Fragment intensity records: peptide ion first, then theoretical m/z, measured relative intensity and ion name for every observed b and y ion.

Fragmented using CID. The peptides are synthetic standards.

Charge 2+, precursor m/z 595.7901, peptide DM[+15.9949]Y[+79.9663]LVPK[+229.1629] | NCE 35
928.511 [0.03] [y5];
815.305 [0.03] [b6];
718.252 [0.72] [b5];
685.481 [0.03] [y4];
619.183 [0.14] [b4];
572.397 [0.11] [y3];
538.277 [0.02] [y6^2];
506.099 [0.06] [b3];
473.328 [1.00] [y2];
376.276 [0.06] [y1];
263.070 [0.01] [b2]

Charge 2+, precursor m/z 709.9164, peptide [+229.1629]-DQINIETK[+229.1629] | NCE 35
1074.636 [0.67] [y7];
1043.557 [0.23] [b7];
946.577 [0.40] [y6];
942.509 [0.73] [b6];
833.493 [0.90] [y5];
813.467 [0.47] [b5];
719.450 [0.30] [y4];
700.383 [0.87] [b4];
606.366 [0.67] [y3];
586.340 [0.77] [b3];
477.323 [0.83] [y2];
473.256 [1.00] [b2];
376.276 [0.47] [y1];
360.229 [0.03] [y4^2];
345.197 [0.77] [b1]

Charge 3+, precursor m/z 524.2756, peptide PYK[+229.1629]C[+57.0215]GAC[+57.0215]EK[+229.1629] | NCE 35
953.438 [0.06] [y6];
906.471 [0.07] [b6];
835.433 [0.02] [b5];
793.408 [0.22] [y5];
778.412 [0.03] [b4];
737.383 [0.36] [y8^2];
736.386 [0.22] [y4];
665.349 [1.00] [y3];
655.852 [0.98] [y7^2];
618.381 [0.46] [b3];
598.276 [0.21] [b8^2];
533.754 [0.09] [b7^2];
505.318 [0.56] [y2];
477.223 [0.20] [y6^2];
453.739 [0.54] [b6^2];
418.220 [0.16] [b5^2];
397.207 [0.02] [y5^2];
389.710 [0.29] [b4^2];
376.276 [0.50] [y1];
368.697 [0.01] [y4^2];
333.178 [0.14] [y3^2];
309.694 [0.23] [b3^2];
261.123 [0.11] [b2]